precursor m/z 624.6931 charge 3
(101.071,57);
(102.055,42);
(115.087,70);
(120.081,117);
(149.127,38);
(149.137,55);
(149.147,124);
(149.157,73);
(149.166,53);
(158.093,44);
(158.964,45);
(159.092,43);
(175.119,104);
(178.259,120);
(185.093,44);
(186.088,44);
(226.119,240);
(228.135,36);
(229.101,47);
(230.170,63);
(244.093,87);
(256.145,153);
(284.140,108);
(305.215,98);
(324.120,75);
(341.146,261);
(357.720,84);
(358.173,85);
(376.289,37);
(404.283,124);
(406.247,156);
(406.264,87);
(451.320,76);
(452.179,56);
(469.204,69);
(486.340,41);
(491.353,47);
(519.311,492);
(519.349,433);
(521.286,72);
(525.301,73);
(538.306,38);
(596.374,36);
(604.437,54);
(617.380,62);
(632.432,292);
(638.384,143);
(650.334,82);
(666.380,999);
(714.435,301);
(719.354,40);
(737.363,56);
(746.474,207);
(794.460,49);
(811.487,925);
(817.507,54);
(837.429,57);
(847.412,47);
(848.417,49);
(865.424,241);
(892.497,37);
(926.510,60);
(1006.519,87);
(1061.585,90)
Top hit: (tmtpro)-TLINAEDPPMIVVR
Estimated probability: 0.99
Next best: none found
Molecular formula: C77[13C]7H143N19[15N]2O24S
Monoisotopic mass: 1871.0511 Da
Cleavages seen: 11 of 13
Protein: Ras GTPase-activating-like protein IQGAP1 (Iqgap1, Q9JKF1)
Taxon: Mus musculus
Precursor neutral mass: 1871.057 Da
Fragment matches:
811.487	y7
519.349	b2
714.435	y6
632.432	b3
746.474	b4
406.247	y7++
175.119	y1
305.215	tag ion
1061.585	b7
406.264	b1
357.720	y6++
617.380	y5
926.510	y8
817.507	b5
604.437	a3
794.460	y7-NH3
491.353	a2
158.093	y1-NH3
102.055	imm(E)
486.340	y4
538.306	internal-PPMIV

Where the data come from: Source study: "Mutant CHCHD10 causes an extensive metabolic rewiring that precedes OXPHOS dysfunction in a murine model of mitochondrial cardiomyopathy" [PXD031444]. This one is from Mus musculus. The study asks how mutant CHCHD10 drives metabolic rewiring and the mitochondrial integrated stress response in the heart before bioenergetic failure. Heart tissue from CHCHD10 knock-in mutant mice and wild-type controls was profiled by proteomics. Conditions of this sample: material: heart. Enzyme: trypsin. The mass spectrometer used was Orbitrap Fusion Lumos, with HCD as the fragmentation method.